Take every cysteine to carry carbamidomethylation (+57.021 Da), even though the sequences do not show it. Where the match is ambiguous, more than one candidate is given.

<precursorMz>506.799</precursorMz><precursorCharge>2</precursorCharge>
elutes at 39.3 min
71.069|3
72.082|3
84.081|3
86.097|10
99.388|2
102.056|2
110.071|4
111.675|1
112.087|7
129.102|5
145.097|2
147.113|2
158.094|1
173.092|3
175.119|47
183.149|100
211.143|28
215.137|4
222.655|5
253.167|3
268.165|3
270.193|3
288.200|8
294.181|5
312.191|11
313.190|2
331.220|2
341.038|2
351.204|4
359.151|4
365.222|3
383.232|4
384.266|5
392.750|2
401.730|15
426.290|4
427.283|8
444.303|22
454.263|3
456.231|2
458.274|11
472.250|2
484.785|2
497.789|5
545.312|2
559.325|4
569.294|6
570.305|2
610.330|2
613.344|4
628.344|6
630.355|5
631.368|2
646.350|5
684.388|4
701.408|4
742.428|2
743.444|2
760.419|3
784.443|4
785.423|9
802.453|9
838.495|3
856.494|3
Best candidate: PITAADIRR 99%
Chemical formula: C43H77N15O13
Theoretical neutral mass: 1011.5825 Da
Share of listed intensity explained: 78%
Bonds covered: 8 of 8
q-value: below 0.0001
Protein: Glutamine synthetase (glnA, A0A0H2UNQ5)
Measured neutral mass: 1011.583 Da
Stretches of unproven order: none
Labelled peaks: Imm-L/I 86.097, Imm-R-NH3 112.087, int. TA-CO 145.097, y(1)-NH3 158.094, int. TA 173.092, y(1) 175.119, a(2) 183.149, b(2) 211.143, int. IT 215.137, int. IR 270.193, b(3)-H2O 294.181, b(3) 312.191, y(2) 331.220, y(6)(2+) 351.204, b(4)-H2O 365.222, b(4) 383.232, y(7)(2+) 401.730, y(3)-H2O 426.290, y(3)-NH3 427.283, y(3) 444.303, b(5) 454.263, y(8)(2+) 458.274, precursor-H2O(2+) 497.789, y(4) 559.325, b(6) 569.294, y(5)-NH3 613.344, y(6)-NH3 684.388, y(6) 701.408, y(7)-H2O 784.443, y(7)-NH3 785.423, y(7) 802.453

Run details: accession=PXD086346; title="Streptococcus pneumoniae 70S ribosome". The sample originates from Streptococcus pneumoniae TIGR4. Experimental condition: strain: TIGR4; material: purified 70S ribosome; extract: in-gel trypsin digest, three gel slices. Digestion of the proteins employed trypsin. Measured on Q Exactive HF.